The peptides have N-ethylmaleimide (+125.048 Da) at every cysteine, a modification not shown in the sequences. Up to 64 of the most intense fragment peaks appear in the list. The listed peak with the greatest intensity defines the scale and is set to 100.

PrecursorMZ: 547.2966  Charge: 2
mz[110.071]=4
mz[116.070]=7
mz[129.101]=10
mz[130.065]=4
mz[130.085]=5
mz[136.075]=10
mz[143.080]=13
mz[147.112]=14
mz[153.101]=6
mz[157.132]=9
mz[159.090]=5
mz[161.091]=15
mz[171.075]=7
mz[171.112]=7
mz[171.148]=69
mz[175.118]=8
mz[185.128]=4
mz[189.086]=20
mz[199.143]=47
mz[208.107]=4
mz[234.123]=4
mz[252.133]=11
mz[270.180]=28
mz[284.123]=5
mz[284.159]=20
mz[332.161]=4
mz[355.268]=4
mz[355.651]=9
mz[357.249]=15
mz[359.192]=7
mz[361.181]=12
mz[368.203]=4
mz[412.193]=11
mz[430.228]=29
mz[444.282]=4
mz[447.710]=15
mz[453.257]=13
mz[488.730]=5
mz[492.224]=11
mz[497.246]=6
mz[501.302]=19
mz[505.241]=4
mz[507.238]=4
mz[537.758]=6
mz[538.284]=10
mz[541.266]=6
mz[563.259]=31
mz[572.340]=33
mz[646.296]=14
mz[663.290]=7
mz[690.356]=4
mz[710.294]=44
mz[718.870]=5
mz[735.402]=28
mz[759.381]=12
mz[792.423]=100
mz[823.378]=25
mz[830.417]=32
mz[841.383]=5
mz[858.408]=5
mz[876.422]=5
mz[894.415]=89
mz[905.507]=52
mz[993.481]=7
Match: STLGYAGSPLK (0.99)
Monoisotopic mass: 1092.5815 Da; Backbone bonds with an ion: 8 of 10; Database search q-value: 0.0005; Precursor neutral mass: 1092.579 Da; Cleavage: one end was not made by the enzyme; Residues the ladder does not order: S1-T2, P9-L10
Peaks accounted for: 129.101 = y1-H2O, 130.085 = y1-NH3, 136.075 = Imm-Y, 147.112 = y1, 161.091 = a2, 171.075 = b2-H2O, 189.086 = b2, 284.159 = b3-H2O, 357.249 = y3, 359.192 = b4, 368.203 = y7++, 444.282 = y4, 453.257 = y9++, 501.302 = y5, 572.340 = y6, 735.402 = y7, 792.423 = y8, 905.507 = y9

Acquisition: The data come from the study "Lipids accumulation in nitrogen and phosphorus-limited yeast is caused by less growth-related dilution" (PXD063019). Organisms in this study: Yarrowia lipolytica and Rhodotorula toruloides. Recorded for this sample: strain: IFO0880; material: cells; method: label-free data-dependent acquisition, Orbitrap Fusion Lumos. Protein cleavage by trypsin. Fragmentation mode: HCD.